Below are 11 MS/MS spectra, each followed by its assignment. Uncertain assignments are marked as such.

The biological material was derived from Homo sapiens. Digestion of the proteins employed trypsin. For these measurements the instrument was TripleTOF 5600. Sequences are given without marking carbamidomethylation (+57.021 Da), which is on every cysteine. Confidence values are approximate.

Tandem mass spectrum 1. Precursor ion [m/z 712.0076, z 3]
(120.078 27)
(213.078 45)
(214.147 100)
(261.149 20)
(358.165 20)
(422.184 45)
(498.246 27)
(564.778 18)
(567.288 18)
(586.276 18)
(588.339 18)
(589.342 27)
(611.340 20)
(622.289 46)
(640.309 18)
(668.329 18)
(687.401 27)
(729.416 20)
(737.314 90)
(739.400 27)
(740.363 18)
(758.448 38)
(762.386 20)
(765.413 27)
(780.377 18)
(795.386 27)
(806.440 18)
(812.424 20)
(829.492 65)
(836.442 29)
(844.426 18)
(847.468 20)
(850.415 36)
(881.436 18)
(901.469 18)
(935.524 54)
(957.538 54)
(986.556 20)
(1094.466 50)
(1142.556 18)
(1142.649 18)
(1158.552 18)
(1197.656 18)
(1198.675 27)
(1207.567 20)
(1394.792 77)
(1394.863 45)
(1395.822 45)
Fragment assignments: y3 +CSR = 422.184, y5 +SI = 622.289, y6 +D = 737.314, y7 +I = 850.415, y9 +DE = 1094.466, y10 +I = 1207.567, b7 = 780.377, b7-18 = 762.386, Imm-F = 120.078
Likeliest peptide: FYSPATIFIDEIDSICSR [90%]
Precursor mass error: -3.7 ppm
Cleavages seen: 7 of 17
Protein match: Katanin p60 ATPase-containing subunit A1 (KATNA1, O75449)

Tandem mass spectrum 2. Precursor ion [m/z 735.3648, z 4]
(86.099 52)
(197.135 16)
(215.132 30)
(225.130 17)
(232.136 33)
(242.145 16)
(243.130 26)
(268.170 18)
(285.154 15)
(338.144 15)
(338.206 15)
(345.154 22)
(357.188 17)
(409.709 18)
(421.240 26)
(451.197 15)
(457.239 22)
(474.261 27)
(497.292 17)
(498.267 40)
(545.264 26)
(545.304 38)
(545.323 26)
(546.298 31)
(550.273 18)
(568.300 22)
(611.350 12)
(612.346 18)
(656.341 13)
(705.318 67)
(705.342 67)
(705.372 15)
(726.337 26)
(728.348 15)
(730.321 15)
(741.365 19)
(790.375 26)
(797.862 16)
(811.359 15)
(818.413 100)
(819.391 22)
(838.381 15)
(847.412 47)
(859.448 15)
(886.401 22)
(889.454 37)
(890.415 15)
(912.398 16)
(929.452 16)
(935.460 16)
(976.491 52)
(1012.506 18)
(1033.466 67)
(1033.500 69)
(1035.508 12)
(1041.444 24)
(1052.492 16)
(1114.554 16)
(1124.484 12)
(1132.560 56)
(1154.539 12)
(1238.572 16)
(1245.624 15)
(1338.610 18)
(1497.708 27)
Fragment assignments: y2 +GR = 232.136, y4 +LE = 474.261, y5 +A = 545.304, y6 +C = 705.342, y7 +L = 818.413, y7^2 = 409.709, y8 +A = 889.454, y9 +S = 976.491, y10 +G = 1033.500, y11 +V = 1132.560, y18^2 = 929.452, b2 +EL = 243.130, b13 = 1497.708, b15^2 +PV = 847.412, y4-17 = 457.239, y11-18 = 1114.554, b3-18 = 338.206, b5-18 = 568.300, b8-18 = 935.460, int ALC = 345.154, Imm-L/I = 86.099
Likeliest peptide: ELLTEFGYKGEETPVIVGSALCALEGR [90%]
Precursor mass error: -16.8 ppm
Cleavages seen: 13 of 26
Protein match: Elongation factor Tu, mitochondrial (TUFM, P49411)

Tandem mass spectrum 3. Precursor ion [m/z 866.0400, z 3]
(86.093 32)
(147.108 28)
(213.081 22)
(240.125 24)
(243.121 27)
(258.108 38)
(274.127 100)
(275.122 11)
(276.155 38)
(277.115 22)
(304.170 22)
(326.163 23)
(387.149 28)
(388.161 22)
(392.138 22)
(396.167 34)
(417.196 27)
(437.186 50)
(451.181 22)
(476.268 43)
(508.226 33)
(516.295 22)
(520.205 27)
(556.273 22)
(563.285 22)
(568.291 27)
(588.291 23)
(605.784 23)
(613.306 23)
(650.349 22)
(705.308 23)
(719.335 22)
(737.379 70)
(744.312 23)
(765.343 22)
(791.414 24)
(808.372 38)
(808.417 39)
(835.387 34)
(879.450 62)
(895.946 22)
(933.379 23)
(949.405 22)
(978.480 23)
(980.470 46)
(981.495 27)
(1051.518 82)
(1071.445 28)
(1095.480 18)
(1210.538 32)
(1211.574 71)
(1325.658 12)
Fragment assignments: y2 +EK = 276.155, y4 +SL = 476.268, y6 +SS = 650.349, y7 +S = 737.379, y8 +A = 808.417, y9 +A = 879.450, b2 +LC = 274.127, b3 +Y = 437.186, b7 = 835.387, y12-18 = 1210.538, y12-18^2 = 605.784, int DFEQ = 520.205
Likeliest peptide: LCYVALDFEQEMAM(ox)AASSSSLEK [45%]; else LCYVALDFEQEM(ox)AMAASSSSLEK [45%]
Protein match: POTE ankyrin domain family member I (POTEI, P0CG38)

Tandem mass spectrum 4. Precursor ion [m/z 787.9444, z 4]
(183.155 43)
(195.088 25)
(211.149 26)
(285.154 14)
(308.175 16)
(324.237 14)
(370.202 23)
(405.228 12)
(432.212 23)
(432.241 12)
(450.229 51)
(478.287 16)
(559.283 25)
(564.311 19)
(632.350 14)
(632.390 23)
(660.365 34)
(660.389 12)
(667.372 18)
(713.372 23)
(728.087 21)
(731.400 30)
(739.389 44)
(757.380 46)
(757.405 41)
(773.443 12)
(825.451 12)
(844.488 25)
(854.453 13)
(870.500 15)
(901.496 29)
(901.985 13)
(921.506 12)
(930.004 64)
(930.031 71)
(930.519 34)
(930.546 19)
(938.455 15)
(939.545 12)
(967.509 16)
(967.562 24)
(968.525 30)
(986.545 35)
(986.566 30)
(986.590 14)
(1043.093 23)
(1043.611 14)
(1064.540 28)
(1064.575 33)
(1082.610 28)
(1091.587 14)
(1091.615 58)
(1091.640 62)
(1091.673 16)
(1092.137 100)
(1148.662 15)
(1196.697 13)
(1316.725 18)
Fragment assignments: y9 = 967.509, y10 +P = 1064.540, y12^2 +LR = 667.372, y16^2 = 901.496, y17^2 +G = 930.031, y18^2 +L = 986.566, y19^2 +L = 1043.093, y22^2 +PLP = 1196.697, b2 +GH = 195.088, b3 +L = 308.175, b4 +P = 405.228, b8 = 757.405, b9 +P = 854.453, b11 +LP = 1064.575, b15^2 = 731.400, b17^2 +LL = 844.488, b21^2 = 1091.640, b21^3 = 728.087, y12-17 = 1316.725, y17-17^2 = 921.506, y20-18^2 = 1082.610, b8-18 = 739.389, b8-18^2 = 370.202, int LGN = 285.154, b21^2 iso1 = 1092.137
Likeliest peptide: GHLPPGPTPLPLLGNLLQLRPGALYSGLMR [90%]
Precursor mass error: -8.2 ppm
Cleavages seen: 14 of 29
Protein match: Cytochrome P450 2S1 (CYP2S1, Q96SQ9)

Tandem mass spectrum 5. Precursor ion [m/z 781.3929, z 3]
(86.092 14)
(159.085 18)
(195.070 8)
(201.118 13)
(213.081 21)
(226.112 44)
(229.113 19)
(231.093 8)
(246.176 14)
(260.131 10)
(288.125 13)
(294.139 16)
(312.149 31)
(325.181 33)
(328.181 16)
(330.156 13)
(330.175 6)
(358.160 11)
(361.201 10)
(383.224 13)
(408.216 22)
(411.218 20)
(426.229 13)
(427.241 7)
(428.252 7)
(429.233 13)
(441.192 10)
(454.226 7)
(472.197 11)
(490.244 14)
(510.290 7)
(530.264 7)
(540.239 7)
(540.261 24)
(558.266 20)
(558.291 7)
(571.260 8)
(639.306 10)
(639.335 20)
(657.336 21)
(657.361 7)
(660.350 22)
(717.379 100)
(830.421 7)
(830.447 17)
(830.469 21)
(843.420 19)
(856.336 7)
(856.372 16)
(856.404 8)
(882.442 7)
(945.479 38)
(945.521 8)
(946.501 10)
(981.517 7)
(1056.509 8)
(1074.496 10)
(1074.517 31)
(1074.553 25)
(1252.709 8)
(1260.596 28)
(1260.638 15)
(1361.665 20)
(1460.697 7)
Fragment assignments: y2 +VK = 246.176, y3 +D = 361.201, y4 +E = 490.244, y6 +GL = 660.350, y7 +G = 717.379, y8 +I = 830.469, y9 +D = 945.479, y10 +E = 1074.517, y11 +W = 1260.596, y12 +T = 1361.665, y13 +V = 1460.697, y15^2 +PQ = 843.420, b2 +ET = 231.093, b3 +V = 330.156, b4 +V = 429.233, b5 +E = 558.266, b6 +V = 657.336, b8 +PQ = 882.442, b9 +V = 981.517, y10-18 = 1056.509, b2-18 = 213.081, b3-18 = 312.149, b4-18 = 411.218, b5-18 = 540.261, b6-18 = 639.335, int VPQ = 325.181, int VVE = 328.181, int PQVT = 426.229, int EVPQ = 454.226
Likeliest peptide: ETVVEVPQVTWEDIGGLEDVK [99%]
Precursor mass error: -5.1 ppm
Cleavages seen: 16 of 20
Protein match: Transitional endoplasmic reticulum ATPase (VCP, P55072)

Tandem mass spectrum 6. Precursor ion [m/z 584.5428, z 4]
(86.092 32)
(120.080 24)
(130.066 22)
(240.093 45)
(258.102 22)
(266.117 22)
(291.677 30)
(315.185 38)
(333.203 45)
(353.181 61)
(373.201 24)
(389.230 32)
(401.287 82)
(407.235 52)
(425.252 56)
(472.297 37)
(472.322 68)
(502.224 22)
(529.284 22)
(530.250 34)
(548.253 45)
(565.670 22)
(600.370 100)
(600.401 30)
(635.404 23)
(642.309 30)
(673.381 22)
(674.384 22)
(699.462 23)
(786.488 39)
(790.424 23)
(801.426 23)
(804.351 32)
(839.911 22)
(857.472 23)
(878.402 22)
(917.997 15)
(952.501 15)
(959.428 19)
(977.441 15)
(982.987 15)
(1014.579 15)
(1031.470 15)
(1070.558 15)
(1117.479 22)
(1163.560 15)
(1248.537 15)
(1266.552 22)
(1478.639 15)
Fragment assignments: y3 +LLR = 401.287, y4 +A = 472.322, y5 +Q = 600.370, y6 +V = 699.462, y7 +S = 786.488, y18^2 = 982.987, b2 +EQ = 258.102, b4 +LM = 502.224, b13 = 1478.639, b2-18 = 240.093, b3-18 = 353.181, b18-17^2 = 959.428, Imm-F = 120.080
Likeliest peptide: EQLMASDDFGRDLASVQALLR [90%]
Precursor mass error: -9.3 ppm
Cleavages seen: 9 of 20
Protein match: Spectrin alpha chain, non-erythrocytic 1 (SPTAN1, Q13813)

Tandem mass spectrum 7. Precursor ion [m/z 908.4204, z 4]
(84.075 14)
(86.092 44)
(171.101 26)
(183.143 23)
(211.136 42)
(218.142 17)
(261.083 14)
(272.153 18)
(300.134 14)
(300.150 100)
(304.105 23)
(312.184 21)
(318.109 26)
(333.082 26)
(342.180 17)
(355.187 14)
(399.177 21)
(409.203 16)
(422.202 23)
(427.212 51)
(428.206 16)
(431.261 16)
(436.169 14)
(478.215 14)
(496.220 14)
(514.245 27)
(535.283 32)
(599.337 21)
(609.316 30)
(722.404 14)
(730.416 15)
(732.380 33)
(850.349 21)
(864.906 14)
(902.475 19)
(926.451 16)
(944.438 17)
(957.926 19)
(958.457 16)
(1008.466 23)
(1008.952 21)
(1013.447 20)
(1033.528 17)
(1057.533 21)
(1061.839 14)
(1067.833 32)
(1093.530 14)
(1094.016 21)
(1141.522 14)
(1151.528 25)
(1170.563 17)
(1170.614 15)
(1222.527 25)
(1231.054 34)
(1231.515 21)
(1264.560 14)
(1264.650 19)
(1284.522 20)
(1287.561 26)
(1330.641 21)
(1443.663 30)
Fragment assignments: y4 = 431.261, y7 +TAE = 732.380, y10 +MGI = 1033.528, y15^2 = 864.906, y17^2 +DA = 957.926, y18^2 +T = 1008.466, y20^2 +GL = 1093.530, y23^2 +LCD = 1287.561, b3 +IGE = 300.150, b9 = 944.438, b10 +I = 1057.533, b11 +L = 1170.614, b12 +C = 1330.641, b20^2 = 1094.016, b22^2 +NC = 1231.054, b22-17^2 = 1222.527, int FHN = 399.177
Likeliest peptide: IGEMPLTDSILCDGLTDAFHNCHMGITAENVAK [90%]
Precursor mass error: -2.7 ppm
Cleavages seen: 14 of 32
Protein match: Acetyl-CoA acetyltransferase, cytosolic (ACAT2, Q9BWD1)

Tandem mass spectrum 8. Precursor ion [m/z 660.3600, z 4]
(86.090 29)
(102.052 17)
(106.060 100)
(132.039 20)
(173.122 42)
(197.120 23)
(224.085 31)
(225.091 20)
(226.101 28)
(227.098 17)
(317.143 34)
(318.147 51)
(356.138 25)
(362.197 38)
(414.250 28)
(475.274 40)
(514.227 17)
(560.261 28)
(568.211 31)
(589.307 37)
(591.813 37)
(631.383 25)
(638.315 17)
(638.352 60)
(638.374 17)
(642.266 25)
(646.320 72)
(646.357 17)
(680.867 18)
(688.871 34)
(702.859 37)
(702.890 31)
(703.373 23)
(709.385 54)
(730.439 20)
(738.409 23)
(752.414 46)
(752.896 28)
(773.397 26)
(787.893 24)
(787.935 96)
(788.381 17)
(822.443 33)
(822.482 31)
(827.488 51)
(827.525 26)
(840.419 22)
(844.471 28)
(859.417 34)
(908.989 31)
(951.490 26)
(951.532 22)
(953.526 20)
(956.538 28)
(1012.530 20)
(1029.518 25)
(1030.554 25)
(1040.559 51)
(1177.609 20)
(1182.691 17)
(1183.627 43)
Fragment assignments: y3 +NTK = 362.197, y5 +YI = 638.352, y6 +A = 709.385, y7 +L = 822.482, y8 +E = 951.532, b9 = 1040.559, b10 +H = 1177.609, b10^2 = 589.307, b11^2 +N = 646.320, b13^2 +LV = 752.414, b14^2 +A = 787.935, b15^2 +I = 844.471, b16^2 +E = 908.989, b17-18^2 = 956.538
Likeliest peptide: RLPVTNEMVHNLVAIELAYINTK [90%]
Precursor mass error: -7.7 ppm
Cleavages seen: 10 of 22
Protein match: Dynamin-1-like protein (DNM1L, O00429)

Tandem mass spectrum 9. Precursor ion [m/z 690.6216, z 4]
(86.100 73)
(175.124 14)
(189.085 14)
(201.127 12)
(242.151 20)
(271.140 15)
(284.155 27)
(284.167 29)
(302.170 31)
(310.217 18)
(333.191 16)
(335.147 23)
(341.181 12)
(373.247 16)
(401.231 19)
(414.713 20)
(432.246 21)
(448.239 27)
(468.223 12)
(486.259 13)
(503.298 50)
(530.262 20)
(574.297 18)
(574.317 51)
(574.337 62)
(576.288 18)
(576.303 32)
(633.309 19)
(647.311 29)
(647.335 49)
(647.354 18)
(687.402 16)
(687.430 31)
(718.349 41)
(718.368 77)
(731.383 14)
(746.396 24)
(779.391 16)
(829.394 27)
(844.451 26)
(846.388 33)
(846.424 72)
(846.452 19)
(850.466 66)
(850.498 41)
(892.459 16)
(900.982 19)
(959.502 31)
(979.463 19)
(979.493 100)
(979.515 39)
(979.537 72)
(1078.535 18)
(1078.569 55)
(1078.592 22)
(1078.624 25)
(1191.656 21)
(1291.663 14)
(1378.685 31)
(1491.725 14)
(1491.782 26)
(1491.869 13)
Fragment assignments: y2 +CR = 335.147, y3 +L = 448.239, y4 +Q = 576.288, y5 +A = 647.335, y6 +A = 718.368, y7 +Q = 846.424, y8 +I = 959.502, b2 +IS = 201.127, b12^2 = 633.309, b13 +L = 1378.685, b14 +L = 1491.782, b14^2 = 746.396, b16^2 +PV = 844.451, b17^2 +L = 900.982, y7-17 = 829.394, b4-18 = 341.181, int QAA = 271.140
Likeliest peptide: ISASLQSQSPEHLLPVLIQAAQLCR [99%]
Precursor mass error: -8.2 ppm
Cleavages seen: 12 of 24
Protein match: Signal recognition particle subunit SRP72 (SRP72, O76094)

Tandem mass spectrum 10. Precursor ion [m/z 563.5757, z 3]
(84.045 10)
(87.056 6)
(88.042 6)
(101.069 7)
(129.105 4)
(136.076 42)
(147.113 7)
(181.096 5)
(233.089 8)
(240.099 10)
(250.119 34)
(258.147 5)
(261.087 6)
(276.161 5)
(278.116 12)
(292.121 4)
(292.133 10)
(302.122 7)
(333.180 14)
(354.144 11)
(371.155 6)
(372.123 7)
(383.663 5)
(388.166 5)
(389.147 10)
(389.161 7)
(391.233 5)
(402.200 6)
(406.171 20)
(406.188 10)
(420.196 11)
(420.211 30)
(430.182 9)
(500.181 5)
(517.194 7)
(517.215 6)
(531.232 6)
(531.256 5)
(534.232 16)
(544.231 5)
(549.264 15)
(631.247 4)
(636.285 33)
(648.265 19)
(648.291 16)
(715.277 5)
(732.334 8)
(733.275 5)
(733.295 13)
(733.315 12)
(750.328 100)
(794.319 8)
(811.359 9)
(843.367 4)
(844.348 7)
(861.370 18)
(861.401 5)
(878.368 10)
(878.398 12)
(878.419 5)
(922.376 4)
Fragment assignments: y1 +K = 147.113, y2 +E = 276.161, y3 +G = 333.180, y4 +S = 420.211, y6 +SE = 636.285, y7 +N = 750.328, y8 +Q = 878.398, b2 +NY = 278.116, b3 +Q = 406.171, b4 +Q = 534.232, b5 +N = 648.265, y2-18 = 258.147, y4-18 = 402.200, y5-18 = 531.232, y7-17 = 733.295, y8-17 = 861.370, b2-17 = 261.087, b3-18 = 388.166, b3-17 = 389.147, b5-17 = 631.247, b6-17 = 794.319, b7-17 = 922.376, a1 = 87.056, a2 = 250.119, int YQ = 292.133, Imm-E-18 = 84.045, Imm-Y = 136.076
Likeliest peptide: NYQQNYQNSESGEK [99%]
Precursor mass error: -1.3 ppm
Cleavages seen: 11 of 13
Protein match: Y-box-binding protein 1 (YBX1, P67809)

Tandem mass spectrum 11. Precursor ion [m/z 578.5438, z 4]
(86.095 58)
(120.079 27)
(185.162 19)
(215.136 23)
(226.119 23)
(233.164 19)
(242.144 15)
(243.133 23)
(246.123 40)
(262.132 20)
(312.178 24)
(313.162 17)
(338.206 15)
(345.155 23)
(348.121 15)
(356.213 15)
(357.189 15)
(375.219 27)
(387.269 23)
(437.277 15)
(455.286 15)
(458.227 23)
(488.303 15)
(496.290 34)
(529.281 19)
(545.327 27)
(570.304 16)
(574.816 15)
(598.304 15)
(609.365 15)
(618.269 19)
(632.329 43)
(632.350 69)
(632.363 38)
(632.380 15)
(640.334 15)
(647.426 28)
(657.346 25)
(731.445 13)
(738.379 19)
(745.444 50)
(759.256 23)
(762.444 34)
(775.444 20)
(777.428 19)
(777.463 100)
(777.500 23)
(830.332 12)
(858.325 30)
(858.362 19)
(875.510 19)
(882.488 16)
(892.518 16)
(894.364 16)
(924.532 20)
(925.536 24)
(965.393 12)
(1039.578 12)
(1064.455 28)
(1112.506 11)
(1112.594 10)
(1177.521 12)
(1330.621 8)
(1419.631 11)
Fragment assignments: y3 +LDK = 375.219, y4 +L = 488.303, y5 +G = 545.327, y6 +S = 632.363, y7 +I = 745.444, y8 +F = 892.518, b2 +EL = 243.133, b3 +L = 356.213, b4 +V = 455.286, b5 +D = 570.304, b3-18 = 338.206, b4-18 = 437.277, b11-18 = 1330.621, a2 = 215.136, Imm-L/I = 86.095, Imm-F = 120.079
Likeliest peptide: ELLVDCYKPTEAFISGLLDK [99%]
Precursor mass error: -15.4 ppm
Cleavages seen: 10 of 19